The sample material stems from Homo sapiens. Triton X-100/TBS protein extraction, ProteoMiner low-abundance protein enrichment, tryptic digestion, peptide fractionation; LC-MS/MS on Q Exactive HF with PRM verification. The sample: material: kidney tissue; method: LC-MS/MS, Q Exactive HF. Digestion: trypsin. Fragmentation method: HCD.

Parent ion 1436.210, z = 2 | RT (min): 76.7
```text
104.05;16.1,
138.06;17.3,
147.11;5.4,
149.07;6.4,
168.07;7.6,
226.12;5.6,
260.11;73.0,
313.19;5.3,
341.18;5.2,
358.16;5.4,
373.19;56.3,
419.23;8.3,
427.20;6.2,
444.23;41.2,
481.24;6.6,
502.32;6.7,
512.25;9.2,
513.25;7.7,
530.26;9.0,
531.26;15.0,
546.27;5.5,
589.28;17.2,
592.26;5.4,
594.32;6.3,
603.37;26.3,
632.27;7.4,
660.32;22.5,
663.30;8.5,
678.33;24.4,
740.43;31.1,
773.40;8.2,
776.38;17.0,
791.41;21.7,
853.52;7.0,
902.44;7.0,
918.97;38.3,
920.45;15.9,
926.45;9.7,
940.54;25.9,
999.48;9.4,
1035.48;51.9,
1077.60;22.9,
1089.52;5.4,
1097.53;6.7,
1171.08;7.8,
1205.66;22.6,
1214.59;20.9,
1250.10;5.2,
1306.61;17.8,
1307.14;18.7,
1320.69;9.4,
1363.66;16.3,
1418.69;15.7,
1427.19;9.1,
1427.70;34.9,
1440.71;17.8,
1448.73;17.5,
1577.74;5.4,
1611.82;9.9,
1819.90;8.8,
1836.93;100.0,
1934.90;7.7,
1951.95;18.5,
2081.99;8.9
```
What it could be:
* MQLASFLEDPQYQDQHSLHTEIIK, near certain
Formula: C127H195N33O41S | Calculated monoisotopic mass: 2870.3909 Da | Intensity explained: 77% | Organism: Homo sapiens | Observed mass: 2870.405 Da | Order not fixed by the main ion series: M1-Q2, P10-Q11, Y12-Q13, E21-I22
Fragment annotation: 104.05 M immonium, 147.11 y1, 226.12 internal PQ, 260.11 b2, 313.19 internal QLA, 358.16 internal LED, 373.19 b3, 419.23 internal LASF, 427.20 b4-NH3, 444.23 b4, 481.24 internal LHTE, 502.32 y4, 513.25 b5-H2O, 531.26 b5, 603.37 y5, 632.27 internal PQYQD, 660.32 b6-H2O, 678.33 b6, 740.43 y6, 773.40 b7-H2O, 791.41 b7, 853.52 y7, 902.44 b8-H2O, 918.97 y15++, 920.45 b8, 940.54 y8, 1035.48 b9, 1077.60 y9, 1097.53 y18++, 1171.08 y19++, 1205.66 y10, 1214.59 y20++, 1306.61 b22++, 1320.69 y11, 1427.19 precursor-H2O++, 1427.70 precursor-NH3++, 1611.82 y13, 1819.90 y15-NH3, 1836.93 y15, 1951.95 y16